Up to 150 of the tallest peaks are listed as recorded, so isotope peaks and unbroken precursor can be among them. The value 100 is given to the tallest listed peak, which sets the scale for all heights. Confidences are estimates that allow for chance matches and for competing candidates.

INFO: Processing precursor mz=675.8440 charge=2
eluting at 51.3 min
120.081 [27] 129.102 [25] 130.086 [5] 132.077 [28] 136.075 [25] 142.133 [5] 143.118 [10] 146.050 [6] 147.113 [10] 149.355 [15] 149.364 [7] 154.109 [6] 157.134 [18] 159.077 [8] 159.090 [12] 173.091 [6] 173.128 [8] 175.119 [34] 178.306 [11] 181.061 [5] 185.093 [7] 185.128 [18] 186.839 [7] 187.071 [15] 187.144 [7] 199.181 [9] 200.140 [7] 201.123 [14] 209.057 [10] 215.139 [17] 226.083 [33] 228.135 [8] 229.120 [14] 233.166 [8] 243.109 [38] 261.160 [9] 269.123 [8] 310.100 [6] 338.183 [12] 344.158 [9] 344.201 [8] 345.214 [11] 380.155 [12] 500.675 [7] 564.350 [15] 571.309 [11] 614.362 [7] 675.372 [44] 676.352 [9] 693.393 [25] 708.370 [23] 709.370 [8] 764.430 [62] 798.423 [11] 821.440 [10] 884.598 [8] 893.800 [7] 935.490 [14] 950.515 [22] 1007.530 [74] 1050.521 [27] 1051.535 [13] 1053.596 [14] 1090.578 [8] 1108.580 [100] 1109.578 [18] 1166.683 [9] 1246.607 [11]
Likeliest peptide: NQTGWAELLYR
Estimated probability: 0.99
Mods: none
Calculated mass: 1349.6728 Da
Mass error: +0.5 ppm
Share of listed intensity explained: 44%
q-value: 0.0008
Measured neutral mass: 1349.673 Da
Order not fixed by the main ion series: N1-Q2
Fragment annotation: 136.075 is immonium Y; 159.077 is internal TG; 159.090 is immonium W; 175.119 is y1; 226.083 is b2-NH3; 243.109 is b2; 338.183 is y2; 344.158 is b3; 564.350 is y4; 693.393 is y5; 764.430 is y6; 950.515 is y7; 1007.530 is y8; 1090.578 is y9-H2O; 1108.580 is y9; 1109.578 is y9 M+1

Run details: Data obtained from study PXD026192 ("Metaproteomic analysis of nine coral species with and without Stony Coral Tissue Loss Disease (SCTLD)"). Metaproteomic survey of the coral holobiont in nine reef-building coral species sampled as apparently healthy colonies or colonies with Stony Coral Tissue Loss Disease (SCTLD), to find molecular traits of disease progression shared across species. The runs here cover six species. Recorded for this sample: organism: Pseudodiploria strigosa; material: coral nubbin (tissue with skeleton). The digest was prepared with trypsin. The data come from Orbitrap Fusion Lumos.